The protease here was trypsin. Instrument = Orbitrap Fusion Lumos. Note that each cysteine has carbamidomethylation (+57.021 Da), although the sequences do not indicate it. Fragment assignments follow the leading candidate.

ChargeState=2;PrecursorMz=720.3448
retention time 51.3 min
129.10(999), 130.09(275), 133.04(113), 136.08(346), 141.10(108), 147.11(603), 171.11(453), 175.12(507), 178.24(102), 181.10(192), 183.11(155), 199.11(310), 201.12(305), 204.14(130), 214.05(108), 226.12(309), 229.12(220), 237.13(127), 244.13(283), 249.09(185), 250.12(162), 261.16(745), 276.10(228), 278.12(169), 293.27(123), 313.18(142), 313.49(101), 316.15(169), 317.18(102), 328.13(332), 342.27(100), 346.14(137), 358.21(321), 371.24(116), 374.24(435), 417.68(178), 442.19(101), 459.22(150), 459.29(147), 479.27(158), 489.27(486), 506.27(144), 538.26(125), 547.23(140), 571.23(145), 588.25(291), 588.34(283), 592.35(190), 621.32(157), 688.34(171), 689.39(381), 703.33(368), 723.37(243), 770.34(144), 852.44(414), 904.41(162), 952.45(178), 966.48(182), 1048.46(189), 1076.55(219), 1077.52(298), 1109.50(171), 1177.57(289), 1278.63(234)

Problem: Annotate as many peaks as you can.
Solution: 129.10 is y1-H2O; 261.16 is y2; 147.11 is y1; 489.27 is y4; 171.11 is a2; 374.24 is y3; 852.44 is y7; 689.39 is y6; 136.08 is immonium Y; 328.13 is b3-H2O; 199.11 is b2; 201.12 is internal TV; 1077.52 is y9-NH3; 588.25 is b5; 588.34 is y5; 244.13 is y2-NH3; 130.09 is y1-NH3; 1278.63 is y11-CH4SO; 276.10 is internal M[+15.9949]Q; 229.12 is internal DL; 1076.55 is y9-H2O; 181.10 is b2-H2O; 249.09 is internal TM[+15.9949]; 966.48 is y8; 278.12 is internal NY; 316.15 is internal TVD; 250.12 is internal NY-CO; 183.11 is internal TV-H2O; 346.14 is b3

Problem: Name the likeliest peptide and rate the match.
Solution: PTM[+15.9949]QNYTVDLNK
Posterior probability: 0.99